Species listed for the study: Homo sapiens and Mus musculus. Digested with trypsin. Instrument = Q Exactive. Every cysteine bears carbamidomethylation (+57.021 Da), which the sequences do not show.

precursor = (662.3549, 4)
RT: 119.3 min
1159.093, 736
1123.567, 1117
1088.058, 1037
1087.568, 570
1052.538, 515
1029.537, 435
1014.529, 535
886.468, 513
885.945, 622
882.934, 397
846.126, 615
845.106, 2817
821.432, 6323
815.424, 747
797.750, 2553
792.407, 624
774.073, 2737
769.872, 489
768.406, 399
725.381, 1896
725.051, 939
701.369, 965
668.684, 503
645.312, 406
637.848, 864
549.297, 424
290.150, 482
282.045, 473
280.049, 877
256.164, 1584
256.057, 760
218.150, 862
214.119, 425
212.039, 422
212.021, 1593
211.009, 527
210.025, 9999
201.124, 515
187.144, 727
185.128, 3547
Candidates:
- LAAAFAVSRLEQDEYALRSHSLAK, 0.90
Modified residues: none
Monoisotopic mass: 2645.3925 Da
Backbone bonds with an ion: 8 of 23
Source protein: Trifunctional enzyme subunit beta, mitochondrial (HADHB, P55084)
Protein positions: 230-253
Observed mass: 2645.390 Da
Residues the ladder does not order: V7-D13, E14-L22, A23-K24
Fragment matches:
1159.093, 736 = unassigned
1123.567, 1117 = unassigned
1088.058, 1037 = unassigned
1087.568, 570 = unassigned
1052.538, 515 = unassigned
1029.537, 435 = unassigned
1014.529, 535 = unassigned
886.468, 513 = unassigned
885.945, 622 = unassigned
882.934, 397 = unassigned
846.126, 615 = unassigned
845.106, 2817 = y23^3
821.432, 6323 = y22^3
815.424, 747 = unassigned
797.750, 2553 = y21^3
792.407, 624 = unassigned
774.073, 2737 = y20^3
769.872, 489 = unassigned
768.406, 399 = unassigned
725.381, 1896 = y19^3 iso1
725.051, 939 = y19^3
701.369, 965 = y18^3
668.684, 503 = unassigned
645.312, 406 = unassigned
637.848, 864 = y11^2
549.297, 424 = unassigned
290.150, 482 = AAF internal
282.045, 473 = unassigned
280.049, 877 = unassigned
256.164, 1584 = b3
256.057, 760 = unassigned
218.150, 862 = y2
214.119, 425 = AAA internal
212.039, 422 = unassigned
212.021, 1593 = unassigned
211.009, 527 = unassigned
210.025, 9999 = unassigned
201.124, 515 = y2-17
187.144, 727 = unassigned
185.128, 3547 = b2